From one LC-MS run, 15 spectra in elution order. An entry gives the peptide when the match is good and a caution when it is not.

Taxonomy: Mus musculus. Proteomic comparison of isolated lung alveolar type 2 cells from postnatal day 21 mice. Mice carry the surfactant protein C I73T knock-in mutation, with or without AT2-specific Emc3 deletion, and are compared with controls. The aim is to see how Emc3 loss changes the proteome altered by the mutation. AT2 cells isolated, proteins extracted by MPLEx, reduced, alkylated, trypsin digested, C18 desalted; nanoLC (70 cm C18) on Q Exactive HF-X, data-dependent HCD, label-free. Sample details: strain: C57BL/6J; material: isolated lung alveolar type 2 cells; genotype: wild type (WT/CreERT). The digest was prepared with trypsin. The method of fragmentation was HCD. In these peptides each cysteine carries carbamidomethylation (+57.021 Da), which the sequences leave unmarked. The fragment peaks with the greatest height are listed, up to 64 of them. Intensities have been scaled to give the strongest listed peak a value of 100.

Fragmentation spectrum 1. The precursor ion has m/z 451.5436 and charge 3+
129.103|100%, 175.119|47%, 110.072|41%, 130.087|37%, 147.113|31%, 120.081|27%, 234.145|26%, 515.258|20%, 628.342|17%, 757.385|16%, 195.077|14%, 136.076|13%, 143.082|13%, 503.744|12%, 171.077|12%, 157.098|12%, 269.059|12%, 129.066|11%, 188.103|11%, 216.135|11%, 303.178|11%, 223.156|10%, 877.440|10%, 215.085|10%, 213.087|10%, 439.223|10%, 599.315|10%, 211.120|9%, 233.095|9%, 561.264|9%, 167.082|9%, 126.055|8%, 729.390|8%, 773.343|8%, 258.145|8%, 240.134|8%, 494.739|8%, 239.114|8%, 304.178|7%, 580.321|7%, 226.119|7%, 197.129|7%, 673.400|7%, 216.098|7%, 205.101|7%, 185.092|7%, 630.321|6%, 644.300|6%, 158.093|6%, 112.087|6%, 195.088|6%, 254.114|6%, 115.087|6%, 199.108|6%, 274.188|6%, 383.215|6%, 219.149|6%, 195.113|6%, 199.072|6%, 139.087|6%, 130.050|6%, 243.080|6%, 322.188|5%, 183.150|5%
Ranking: {"NTMETERQESK": "near certain"}
Error: +3.8 ppm
Cleavages seen: 5 of 10
From protein: Golgb1 protein (Golgb1, B2RWW2)
Taxon: Mus musculus
Annotated peaks: Imm-R-17 (112.087), y1-18 (129.103), y1-17 (130.087), y1 (147.113), a2 (188.103), b2-17 (199.072), b2 (216.098), y2-18 (216.135), y2 (234.145), y7^2+ (439.223), y8-18^2+ (494.739), y8^2+ (503.744), int(TERQ) (515.258), y5-17 (630.321), y7 (877.440)

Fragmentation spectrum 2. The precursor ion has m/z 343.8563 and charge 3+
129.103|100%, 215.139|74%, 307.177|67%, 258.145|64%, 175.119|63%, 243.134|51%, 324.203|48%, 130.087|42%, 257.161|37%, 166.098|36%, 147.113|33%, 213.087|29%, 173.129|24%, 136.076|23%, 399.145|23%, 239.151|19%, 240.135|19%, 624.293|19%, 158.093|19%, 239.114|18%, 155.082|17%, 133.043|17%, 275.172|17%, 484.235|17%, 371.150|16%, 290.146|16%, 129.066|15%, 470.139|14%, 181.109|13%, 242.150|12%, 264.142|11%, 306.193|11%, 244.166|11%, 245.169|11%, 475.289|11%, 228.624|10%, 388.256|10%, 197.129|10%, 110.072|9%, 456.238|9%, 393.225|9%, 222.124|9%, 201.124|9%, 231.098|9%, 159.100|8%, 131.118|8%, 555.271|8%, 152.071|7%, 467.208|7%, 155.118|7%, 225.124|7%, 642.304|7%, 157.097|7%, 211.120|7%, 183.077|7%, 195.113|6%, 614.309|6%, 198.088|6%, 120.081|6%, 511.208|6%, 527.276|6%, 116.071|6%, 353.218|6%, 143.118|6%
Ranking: {"VSAEPVATQK": "toss-up"}
Annotated peaks: y1-18 (129.103), y1-17 (130.087), y1 (147.113), b3-18 (240.135), y2-18 (257.161), b3 (258.145), y2 (275.172), b5 (484.235)

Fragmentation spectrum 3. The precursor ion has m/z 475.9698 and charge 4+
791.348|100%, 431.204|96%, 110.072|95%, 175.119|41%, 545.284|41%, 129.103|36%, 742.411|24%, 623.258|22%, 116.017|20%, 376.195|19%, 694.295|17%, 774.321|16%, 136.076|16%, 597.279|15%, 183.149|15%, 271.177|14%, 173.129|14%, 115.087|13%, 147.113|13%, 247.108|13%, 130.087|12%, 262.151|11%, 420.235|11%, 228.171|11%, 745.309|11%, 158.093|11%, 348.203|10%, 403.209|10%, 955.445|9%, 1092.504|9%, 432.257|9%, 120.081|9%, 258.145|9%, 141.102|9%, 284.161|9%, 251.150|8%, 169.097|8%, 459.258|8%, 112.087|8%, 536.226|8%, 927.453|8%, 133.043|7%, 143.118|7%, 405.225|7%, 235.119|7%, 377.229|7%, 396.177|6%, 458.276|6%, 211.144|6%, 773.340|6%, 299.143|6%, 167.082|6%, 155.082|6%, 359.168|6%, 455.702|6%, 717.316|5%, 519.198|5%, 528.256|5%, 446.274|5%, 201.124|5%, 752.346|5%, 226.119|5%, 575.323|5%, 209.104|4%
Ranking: {"EYRPCGPLHPASCNSR": "very likely"}
Error: +1.7 ppm
Cleavages seen: 7 of 15
From protein: Mucin-2 (Muc5b, E9Q5I3)
Taxon: Mus musculus
Annotated peaks: Imm-H (110.072), Imm-R-17 (112.087), Imm-C(cam) (133.043), Imm-Y (136.076), int(PA-28) (141.102), int(GP) (155.082), y1-17 (158.093), int(PA) (169.097), y1 (175.119), int(PL-28) (183.149), int(PL) (211.144), int(HP) (235.119), int(LH) (251.150), y2 (262.151), int(PLH) (348.203), y3-17 (359.168), y3 (376.195), y7^2+ (396.177), int(GPLH) (405.225), b3-18 (431.204), y8-18^2+ (455.702), y4-17 (519.198), b4-18 (528.256), y4 (536.226), y5 (623.258), y6 (694.295), b6-18 (745.309), y7-18 (773.340), y7-17 (774.321), y7 (791.348), b8-18 (955.445), b9-18 (1092.504)

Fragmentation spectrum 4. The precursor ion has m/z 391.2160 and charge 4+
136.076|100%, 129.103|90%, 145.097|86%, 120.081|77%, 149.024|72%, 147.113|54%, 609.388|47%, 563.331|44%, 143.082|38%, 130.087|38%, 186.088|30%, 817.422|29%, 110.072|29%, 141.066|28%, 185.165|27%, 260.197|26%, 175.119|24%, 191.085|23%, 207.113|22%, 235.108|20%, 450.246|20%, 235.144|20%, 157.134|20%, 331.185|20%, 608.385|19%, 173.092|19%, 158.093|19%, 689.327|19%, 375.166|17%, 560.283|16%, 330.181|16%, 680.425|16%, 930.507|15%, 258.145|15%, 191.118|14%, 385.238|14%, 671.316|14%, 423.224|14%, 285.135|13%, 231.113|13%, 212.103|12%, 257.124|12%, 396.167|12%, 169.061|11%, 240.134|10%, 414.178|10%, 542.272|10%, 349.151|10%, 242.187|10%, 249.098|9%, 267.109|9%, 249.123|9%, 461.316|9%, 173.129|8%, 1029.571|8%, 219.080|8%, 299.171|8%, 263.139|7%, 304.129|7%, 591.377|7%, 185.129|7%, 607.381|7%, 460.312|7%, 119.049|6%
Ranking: {"IANAYVIKEHFEK": "near certain"}
Error: +3.1 ppm
Cleavages seen: 9 of 12
From protein: Regulator of microtubule dynamics protein 1 (Rmdn1, Q9DCV4)
Taxon: Mus musculus
Annotated peaks: Imm-H (110.072), Imm-F (120.081), y1-18 (129.103), y1-17 (130.087), Imm-Y (136.076), y1 (147.113), a2 (157.134), b2 (185.129), int(ANA) (257.124), y2-18 (258.145), b3 (299.171), int(NAY) (349.151), int(EHF-18) (396.167), int(EHF) (414.178), y3 (423.224), y4-18 (542.272), y4 (560.283), y5-18 (671.316), y5 (689.327), y6 (817.422), y7 (930.507), y8 (1029.571)

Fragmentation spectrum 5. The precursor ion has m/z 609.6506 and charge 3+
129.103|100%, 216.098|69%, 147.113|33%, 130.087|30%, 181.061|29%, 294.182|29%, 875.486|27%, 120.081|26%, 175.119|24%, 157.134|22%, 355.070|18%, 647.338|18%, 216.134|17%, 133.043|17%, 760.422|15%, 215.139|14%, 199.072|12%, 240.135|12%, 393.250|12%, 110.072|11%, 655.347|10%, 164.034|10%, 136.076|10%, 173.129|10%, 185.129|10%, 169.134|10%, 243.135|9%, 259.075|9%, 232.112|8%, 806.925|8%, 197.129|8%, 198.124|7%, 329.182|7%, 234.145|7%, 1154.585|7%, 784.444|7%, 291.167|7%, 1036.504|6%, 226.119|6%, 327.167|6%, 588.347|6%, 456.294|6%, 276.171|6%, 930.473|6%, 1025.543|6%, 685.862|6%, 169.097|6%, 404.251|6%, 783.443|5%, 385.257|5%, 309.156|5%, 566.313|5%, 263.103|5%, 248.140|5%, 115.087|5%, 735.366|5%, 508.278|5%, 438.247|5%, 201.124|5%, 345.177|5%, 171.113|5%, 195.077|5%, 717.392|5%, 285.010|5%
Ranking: {"SQLESKENQKFDVFK": "near certain"}
Error: +4.9 ppm
Cleavages seen: 10 of 14
From protein: Cystatin-B (Cstb, Q62426)
Taxon: Mus musculus
Annotated peaks: Imm-F (120.081), y1-18 (129.103), y1-17 (130.087), y1 (147.113), y3^2+ (197.129), b2-17 (199.072), b2 (216.098), y2-18 (276.171), y2 (294.182), int(ESK-18) (327.167), b3 (329.182), int(ESK) (345.177), y3 (393.250), y4 (508.278), y5 (655.347), y6 (783.443), y8 (1025.543), y9 (1154.585)

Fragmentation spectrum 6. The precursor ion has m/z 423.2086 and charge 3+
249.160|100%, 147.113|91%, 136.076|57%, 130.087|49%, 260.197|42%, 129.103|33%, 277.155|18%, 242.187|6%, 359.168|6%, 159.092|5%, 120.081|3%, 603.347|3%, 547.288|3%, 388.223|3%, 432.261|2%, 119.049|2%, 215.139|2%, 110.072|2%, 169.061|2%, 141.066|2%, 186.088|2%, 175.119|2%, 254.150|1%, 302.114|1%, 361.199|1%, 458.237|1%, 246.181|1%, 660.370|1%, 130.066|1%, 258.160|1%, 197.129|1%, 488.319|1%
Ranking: {"RSDVSWNFEK": "very likely"}
Error: +3.7 ppm
Cleavages seen: 3 of 9
From protein: Glutathione peroxidase 2 (Gpx2, Q9JHC0)
Taxon: Mus musculus
Annotated peaks: Imm-F (120.081), y1-18 (129.103), y2-17^2+ (130.066), y1-17 (130.087), y1 (147.113), Imm-W (159.092), b3 (359.168), b4 (458.237)

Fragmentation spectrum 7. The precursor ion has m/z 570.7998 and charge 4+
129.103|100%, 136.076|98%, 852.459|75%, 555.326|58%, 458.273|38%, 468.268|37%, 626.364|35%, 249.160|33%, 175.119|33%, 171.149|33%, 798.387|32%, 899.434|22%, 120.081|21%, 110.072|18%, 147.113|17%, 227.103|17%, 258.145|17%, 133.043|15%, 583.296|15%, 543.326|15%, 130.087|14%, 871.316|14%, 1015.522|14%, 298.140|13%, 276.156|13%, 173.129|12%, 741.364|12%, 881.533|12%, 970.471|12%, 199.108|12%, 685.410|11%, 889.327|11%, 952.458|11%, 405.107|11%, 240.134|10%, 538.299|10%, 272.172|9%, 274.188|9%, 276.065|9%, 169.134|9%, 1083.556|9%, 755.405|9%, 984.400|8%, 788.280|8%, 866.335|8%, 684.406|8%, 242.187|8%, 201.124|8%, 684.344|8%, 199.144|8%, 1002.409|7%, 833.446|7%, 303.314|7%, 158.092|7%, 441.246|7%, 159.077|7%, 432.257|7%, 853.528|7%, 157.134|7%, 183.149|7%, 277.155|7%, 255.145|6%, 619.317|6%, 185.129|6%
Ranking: {"IYSLKVECGSKYPEAPPSVR": "very likely"}
Error: +3.5 ppm
Cleavages seen: 9 of 19
From protein: Ubiquitin-conjugating enzyme E2 variant 2 (Ube2v2, Q9D2M8)
Taxon: Mus musculus
Annotated peaks: Imm-C(cam) (133.043), Imm-Y (136.076), y1-17 (158.092), y1 (175.119), a2 (249.160), y2 (274.188), b2 (277.155), int(PEA) (298.140), y4-17 (441.246), y4 (458.273), y5-17 (538.299), y5 (555.326), y6 (626.364), y7 (755.405), y8 (852.459), y9 (1015.522)

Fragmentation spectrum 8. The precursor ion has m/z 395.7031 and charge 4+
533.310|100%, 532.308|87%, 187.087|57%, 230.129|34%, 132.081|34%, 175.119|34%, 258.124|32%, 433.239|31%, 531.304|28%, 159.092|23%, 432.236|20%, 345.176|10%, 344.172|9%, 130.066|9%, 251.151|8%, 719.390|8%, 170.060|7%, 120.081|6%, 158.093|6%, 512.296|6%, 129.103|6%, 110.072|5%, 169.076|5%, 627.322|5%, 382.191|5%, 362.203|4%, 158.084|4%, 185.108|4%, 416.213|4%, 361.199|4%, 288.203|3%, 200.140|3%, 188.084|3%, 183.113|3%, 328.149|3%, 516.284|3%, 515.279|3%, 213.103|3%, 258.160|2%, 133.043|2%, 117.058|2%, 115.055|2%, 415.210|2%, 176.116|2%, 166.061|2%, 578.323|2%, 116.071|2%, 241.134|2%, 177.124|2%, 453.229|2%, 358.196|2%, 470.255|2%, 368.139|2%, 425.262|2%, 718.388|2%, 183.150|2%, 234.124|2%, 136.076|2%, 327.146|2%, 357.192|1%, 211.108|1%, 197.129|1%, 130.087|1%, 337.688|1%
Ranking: {"LHMACLNLDSHLR": "very likely"}
Error: +4.7 ppm
Cleavages seen: 8 of 12
From protein: Ciliary rootlet coiled-coil protein 2 (Crocc2, F6XLV1)
Taxon: Mus musculus
Annotated peaks: Imm-H (110.072), Imm-C(cam) (133.043), y1-17 (158.093), y1 (175.119), b2 (251.151), y2 (288.203), b3 (382.191), y3 (425.262), b4 (453.229), y4 (512.296), y5 (627.322)

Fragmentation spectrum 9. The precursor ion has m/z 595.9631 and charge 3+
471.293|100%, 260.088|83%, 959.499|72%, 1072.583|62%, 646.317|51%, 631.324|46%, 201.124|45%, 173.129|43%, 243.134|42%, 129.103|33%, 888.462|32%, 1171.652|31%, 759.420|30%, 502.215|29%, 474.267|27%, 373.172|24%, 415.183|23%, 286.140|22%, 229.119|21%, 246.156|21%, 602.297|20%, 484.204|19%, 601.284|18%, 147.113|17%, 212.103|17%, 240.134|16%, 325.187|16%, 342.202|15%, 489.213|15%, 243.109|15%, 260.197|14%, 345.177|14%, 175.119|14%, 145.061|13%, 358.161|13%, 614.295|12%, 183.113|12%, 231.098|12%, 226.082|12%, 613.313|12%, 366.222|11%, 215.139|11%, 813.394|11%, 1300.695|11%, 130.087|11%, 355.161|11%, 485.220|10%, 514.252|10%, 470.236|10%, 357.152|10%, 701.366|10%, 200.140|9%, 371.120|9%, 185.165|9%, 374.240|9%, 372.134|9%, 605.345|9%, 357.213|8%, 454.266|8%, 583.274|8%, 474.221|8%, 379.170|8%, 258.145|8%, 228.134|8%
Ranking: {"NQNINLENSLGDVEAR": "very likely"}
Error: +1.2 ppm
Cleavages seen: 7 of 15
From protein: Keratin, type I cytoskeletal 18 (Krt18, P05784)
Taxon: Mus musculus
Annotated peaks: y1 (175.119), b2-17 (226.082), b2 (243.109), y2 (246.156), b3 (357.152), b4 (470.236), y4 (474.267), y6 (646.317)
Apparently also in the isolation window: ISGDLEVLAEKCPNLK (3+, m/z 595.99): y1 (147.113), b2 (201.124), b3 (258.145), y2 (260.197), b4 (373.172), y3 (374.240), y4 (471.293), y5 (631.324), y6 (759.420), y7 (888.462), y8 (959.499), y9 (1072.583), y10 (1171.652), y11 (1300.695)

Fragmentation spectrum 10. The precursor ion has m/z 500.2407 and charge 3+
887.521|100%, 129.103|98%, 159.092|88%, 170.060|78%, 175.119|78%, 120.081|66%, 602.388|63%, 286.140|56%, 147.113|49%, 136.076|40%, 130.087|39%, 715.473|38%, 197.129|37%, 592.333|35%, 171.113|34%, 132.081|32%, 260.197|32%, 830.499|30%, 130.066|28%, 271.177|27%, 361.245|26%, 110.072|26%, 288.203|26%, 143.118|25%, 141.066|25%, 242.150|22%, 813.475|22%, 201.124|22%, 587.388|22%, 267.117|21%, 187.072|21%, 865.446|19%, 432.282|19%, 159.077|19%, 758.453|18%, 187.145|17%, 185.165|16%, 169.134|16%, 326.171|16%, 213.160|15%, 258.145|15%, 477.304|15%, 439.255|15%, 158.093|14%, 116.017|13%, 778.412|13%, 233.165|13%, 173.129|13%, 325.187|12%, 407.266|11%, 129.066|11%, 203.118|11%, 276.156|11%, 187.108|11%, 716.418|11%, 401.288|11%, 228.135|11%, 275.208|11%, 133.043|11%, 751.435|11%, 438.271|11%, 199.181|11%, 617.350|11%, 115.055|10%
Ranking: {"GELQCCGSSLFLK": "very likely"}
Error: +3.1 ppm
Cleavages seen: 5 of 12
From protein: Phospholipid-transporting ATPase ABCA3 (Abca3, Q8R420)
Taxon: Mus musculus
Annotated peaks: Imm-F (120.081), y1-18 (129.103), y1-17 (130.087), Imm-C(cam) (133.043), y1 (147.113), a2 (159.077), b2 (187.072), y2 (260.197), y3 (407.266), y7 (751.435)

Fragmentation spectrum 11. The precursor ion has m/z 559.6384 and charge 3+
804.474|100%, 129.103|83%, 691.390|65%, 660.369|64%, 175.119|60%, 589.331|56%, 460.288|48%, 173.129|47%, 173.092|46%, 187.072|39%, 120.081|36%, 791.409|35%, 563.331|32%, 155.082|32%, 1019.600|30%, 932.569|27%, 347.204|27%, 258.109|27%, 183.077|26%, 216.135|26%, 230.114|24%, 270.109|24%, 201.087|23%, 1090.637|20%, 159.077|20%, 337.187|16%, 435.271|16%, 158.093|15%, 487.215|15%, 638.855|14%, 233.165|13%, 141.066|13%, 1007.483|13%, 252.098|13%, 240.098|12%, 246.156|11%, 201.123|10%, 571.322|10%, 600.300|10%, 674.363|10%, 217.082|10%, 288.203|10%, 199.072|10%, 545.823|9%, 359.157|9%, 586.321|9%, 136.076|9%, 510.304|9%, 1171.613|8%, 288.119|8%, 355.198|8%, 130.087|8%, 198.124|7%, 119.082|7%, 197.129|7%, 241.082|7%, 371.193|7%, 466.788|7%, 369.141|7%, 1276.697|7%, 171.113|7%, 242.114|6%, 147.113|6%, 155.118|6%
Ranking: {"EASLGEASKLQQFLR": "near certain"}
Error: +2.4 ppm
Cleavages seen: 12 of 14
From protein: Spectrin beta chain, non-erythrocytic 1 (Sptbn1, Q62261)
Taxon: Mus musculus
Annotated peaks: Imm-F (120.081), int(AS-18) (141.066), y1-17 (158.093), int(AS) (159.077), int(LG) (171.113), a2 (173.092), int(SL-28) (173.129), y1 (175.119), b2-18 (183.077), int(GE) (187.072), int(SK-18) (198.124), b2 (201.087), int(SL) (201.123), int(SK) (216.135), int(GEA-18) (240.098), int(GEA) (258.109), b3-18 (270.109), b3 (288.119), y2 (288.203), int(LGEA) (371.193), y3 (435.271), y7^2+ (466.788), y8^2+ (510.304), y9^2+ (545.823), y4 (563.331), y11^2+ (638.855), y5-17 (674.363), y5 (691.390), y6 (804.474), y7 (932.569), y8 (1019.600), y9 (1090.637), y11 (1276.697)
Apparently also in the isolation window: TQEQLASEMAELTAR (3+, m/z 559.94): b2 (230.114), y2 (246.156), y3 (347.204), b3 (359.157), y4 (460.288), b4 (487.215), y5 (589.331), b5 (600.300), y6 (660.369), y7 (791.409), y9 (1007.483)

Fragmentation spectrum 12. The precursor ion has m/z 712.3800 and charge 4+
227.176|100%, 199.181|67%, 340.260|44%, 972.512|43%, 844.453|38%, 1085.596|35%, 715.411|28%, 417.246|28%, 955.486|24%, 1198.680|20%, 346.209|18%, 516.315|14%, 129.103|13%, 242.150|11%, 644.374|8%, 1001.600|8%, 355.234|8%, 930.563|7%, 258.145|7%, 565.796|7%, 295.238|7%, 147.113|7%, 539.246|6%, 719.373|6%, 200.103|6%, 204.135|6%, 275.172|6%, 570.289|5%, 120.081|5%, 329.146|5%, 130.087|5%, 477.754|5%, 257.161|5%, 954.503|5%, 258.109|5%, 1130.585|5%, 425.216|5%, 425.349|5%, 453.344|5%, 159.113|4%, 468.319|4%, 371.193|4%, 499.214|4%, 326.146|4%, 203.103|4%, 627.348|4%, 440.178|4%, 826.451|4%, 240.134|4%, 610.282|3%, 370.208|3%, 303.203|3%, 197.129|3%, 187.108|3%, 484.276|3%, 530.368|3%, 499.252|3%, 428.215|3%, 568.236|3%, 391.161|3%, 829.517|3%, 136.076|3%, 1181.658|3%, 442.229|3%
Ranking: {"TKFQDVPSAGGESVAGGGTVATALDKVVGK": "very likely"}
Error: +3.1 ppm
Cleavages seen: 8 of 29
From protein: Calpastatin (Cast, P51125)
Taxon: Mus musculus
Annotated peaks: Imm-F (120.081), y1-18 (129.103), y1-17 (130.087), y1 (147.113), y2-17 (187.108), y2 (204.135), y3 (303.203), y5 (530.368), b6 (719.373), y8 (829.517), y9 (930.563), y10 (1001.600)
Apparently also in the isolation window: LLLLQEAQVAAQK (2+, m/z 712.93): b2 (227.176), y2 (275.172), b3 (340.260), y3 (346.209), y4 (417.246), b4 (453.344), y5 (516.315), y6 (644.374), y7 (715.411), y8 (844.453), y9 (972.512), y10 (1085.596), y11 (1198.680)

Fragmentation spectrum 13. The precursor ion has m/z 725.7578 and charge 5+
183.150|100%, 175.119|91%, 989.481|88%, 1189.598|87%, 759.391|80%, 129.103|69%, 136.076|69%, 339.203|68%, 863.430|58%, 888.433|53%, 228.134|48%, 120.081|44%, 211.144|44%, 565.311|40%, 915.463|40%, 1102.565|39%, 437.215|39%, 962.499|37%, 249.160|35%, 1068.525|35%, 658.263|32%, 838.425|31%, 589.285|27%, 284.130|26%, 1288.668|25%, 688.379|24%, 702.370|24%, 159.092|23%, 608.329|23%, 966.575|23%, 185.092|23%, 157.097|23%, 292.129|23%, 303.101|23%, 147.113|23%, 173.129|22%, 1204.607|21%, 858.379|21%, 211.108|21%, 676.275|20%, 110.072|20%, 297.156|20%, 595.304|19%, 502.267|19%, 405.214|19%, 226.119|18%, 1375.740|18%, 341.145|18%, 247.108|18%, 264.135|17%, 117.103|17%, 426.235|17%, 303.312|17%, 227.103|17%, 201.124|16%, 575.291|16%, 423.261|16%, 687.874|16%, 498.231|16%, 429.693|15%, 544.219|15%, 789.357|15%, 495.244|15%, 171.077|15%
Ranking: {"VQSNCSLSPIQYLTDDKTSAQVSLTEGHKFDR": "very likely"}
Error: +0.0 ppm
Cleavages seen: 14 of 31
From protein: von Willebrand factor A domain-containing protein 5A (Vwa5a, Q99KC8)
Taxon: Mus musculus
Annotated peaks: Imm-H (110.072), Imm-F (120.081), Imm-Y (136.076), int(SP-28) (157.097), int(SL-28) (173.129), y1 (175.119), int(PI-28) (183.150), int(SP) (185.092), int(SL) (201.124), b2-17 (211.108), int(PI) (211.144), b2 (228.134), int(QY-28) (264.135), int(QY) (292.129), b3-18 (297.156), int(PIQ) (339.203), int(IQY) (405.214), int(SPIQ) (426.235), y3 (437.215), y8^2+ (495.244), int(PIQY) (502.267), y4 (565.311), y10^2+ (595.304), b6-18 (658.263), b6 (676.275), y5 (702.370), y6 (759.391), b7 (789.357), y15^2+ (838.425), b8-18 (858.379), y7 (888.433), y8 (989.481), b10-18 (1068.525), y9 (1102.565), y10 (1189.598), y11 (1288.668)

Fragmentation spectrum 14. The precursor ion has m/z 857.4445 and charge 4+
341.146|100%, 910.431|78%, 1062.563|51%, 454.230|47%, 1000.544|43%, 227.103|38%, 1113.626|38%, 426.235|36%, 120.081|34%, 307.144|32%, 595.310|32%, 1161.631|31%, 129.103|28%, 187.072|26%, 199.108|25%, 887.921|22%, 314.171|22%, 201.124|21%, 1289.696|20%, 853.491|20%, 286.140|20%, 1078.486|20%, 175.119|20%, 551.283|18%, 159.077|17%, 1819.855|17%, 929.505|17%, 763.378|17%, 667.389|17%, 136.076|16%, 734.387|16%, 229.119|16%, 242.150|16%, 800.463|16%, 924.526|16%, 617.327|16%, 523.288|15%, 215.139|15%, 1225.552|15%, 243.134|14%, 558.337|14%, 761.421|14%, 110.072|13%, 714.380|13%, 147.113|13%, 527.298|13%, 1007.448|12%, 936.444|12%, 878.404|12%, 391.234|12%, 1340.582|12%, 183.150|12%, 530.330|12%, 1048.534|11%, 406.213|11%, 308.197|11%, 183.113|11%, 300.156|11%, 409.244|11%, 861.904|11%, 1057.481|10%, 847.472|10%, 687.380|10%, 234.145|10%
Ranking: {"AQEHEDLLGQLEAQRQEAQLSQASVHLLER": "toss-up"}
Annotated peaks: Imm-H (110.072), y1 (175.119), y4 (530.330), y5 (667.389), b20^3+ (763.378), y7 (853.491), y8 (924.526), b8 (936.444)

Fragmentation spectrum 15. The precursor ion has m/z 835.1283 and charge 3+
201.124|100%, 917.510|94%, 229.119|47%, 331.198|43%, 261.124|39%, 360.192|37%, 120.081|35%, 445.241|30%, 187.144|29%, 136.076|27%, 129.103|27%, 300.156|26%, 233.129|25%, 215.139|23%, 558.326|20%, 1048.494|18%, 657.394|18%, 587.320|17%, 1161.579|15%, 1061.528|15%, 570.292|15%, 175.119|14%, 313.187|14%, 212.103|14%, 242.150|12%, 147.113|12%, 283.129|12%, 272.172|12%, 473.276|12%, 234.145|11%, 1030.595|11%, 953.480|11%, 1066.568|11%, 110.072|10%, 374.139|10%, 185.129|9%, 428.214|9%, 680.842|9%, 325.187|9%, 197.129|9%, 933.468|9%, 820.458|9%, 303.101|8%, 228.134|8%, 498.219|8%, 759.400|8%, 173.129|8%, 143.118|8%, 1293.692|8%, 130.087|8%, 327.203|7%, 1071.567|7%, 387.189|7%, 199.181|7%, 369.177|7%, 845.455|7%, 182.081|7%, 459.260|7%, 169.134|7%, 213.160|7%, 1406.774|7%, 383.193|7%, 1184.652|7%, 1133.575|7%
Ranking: {"DIASEFKEQLQALIPYVLNPSK": "very likely"}
Error: +10.4 ppm
Cleavages seen: 15 of 21
From protein: Atlastin-3 (Atl3, Q91YH5)
Taxon: Mus musculus
Annotated peaks: Imm-F (120.081), y1-18 (129.103), y1-17 (130.087), Imm-Y (136.076), y1 (147.113), int(IA) (185.129), a2 (201.124), int(NP) (212.103), int(VL) (213.160), int(LN) (228.134), b2 (229.119), int(PY-28) (233.129), y2 (234.145), int(QL) (242.150), int(PY) (261.124), b3 (300.156), y3-18 (313.187), int(LNP) (325.187), int(VLN) (327.203), y3 (331.198), int(PYV) (360.192), b4-18 (369.177), b4 (387.189), y4-17 (428.214), y4 (445.241), y8^2+ (459.260), int(IPYV) (473.276), b5-18 (498.219), y5 (558.326), int(PYVLN) (587.320), y6 (657.394), b12^2+ (680.842), y7 (820.458), y8 (917.510), y9 (1030.595), b9 (1048.494), b10 (1161.579)